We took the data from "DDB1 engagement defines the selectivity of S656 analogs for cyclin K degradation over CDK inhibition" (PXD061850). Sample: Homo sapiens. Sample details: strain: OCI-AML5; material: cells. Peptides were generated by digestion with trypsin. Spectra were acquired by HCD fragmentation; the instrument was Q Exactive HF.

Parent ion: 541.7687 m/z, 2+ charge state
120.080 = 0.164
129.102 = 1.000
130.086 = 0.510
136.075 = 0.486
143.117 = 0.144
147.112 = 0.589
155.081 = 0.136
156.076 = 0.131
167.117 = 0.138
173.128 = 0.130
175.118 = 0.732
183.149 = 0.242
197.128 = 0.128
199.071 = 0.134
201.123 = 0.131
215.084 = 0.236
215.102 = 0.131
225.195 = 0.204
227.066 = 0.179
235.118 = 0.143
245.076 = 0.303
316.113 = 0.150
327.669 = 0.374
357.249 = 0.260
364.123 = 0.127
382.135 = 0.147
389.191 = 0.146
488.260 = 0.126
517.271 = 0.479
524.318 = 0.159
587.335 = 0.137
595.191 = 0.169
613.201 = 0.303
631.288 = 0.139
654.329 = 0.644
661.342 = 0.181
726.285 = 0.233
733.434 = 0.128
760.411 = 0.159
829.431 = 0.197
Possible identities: none found
Measured neutral mass: 1081.523 Da